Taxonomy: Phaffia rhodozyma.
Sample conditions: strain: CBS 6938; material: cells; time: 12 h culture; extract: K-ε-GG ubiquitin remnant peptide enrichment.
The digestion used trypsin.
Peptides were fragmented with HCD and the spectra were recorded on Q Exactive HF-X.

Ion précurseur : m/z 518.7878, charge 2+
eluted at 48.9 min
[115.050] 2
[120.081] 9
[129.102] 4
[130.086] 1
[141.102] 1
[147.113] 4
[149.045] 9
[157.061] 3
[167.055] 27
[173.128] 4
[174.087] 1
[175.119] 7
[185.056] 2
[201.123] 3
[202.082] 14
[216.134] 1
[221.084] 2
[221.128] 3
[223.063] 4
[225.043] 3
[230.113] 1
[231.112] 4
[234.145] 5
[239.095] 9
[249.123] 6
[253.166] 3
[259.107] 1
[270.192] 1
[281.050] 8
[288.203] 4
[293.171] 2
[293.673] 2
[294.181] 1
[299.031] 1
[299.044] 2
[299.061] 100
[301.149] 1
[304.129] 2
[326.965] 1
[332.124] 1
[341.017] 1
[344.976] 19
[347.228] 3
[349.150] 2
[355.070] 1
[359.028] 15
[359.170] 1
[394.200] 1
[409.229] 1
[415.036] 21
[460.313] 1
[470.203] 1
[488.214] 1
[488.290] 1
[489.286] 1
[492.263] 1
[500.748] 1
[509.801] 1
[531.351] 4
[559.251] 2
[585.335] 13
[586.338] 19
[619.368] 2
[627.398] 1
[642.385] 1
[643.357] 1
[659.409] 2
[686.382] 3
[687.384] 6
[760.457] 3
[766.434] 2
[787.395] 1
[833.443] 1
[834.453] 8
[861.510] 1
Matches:
1. EFTQAIISK | very likely, 90%
Modifications: none
Chemical formula: C47H77N11O15
Monoisotopic mass: 1035.5601 Da
Precursor error: +1.0 ppm
Matched intensity: 12%
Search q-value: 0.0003
Residues the ladder does not order: E1-F2
Peak identities:
147.113 → y1
234.145 → y2
347.228 → y3
460.313 → y4
531.351 → y5
659.409 → y6
760.457 → y7
129.102 → y1-H2O
130.086 → y1-NH3
216.134 → y2-H2O
642.385 → y6-NH3
259.107 → b2-H2O
488.214 → b4-H2O
559.251 → b5-H2O
249.123 → a2
120.081 → immonium F
Probable co-eluting peptide: LRFPLPHR, charge 2, m/z 518.31; its peaks: y1 175.119, b2 270.192, y3 409.229, y5 619.368, b5 627.398, y6 766.434, b7 861.510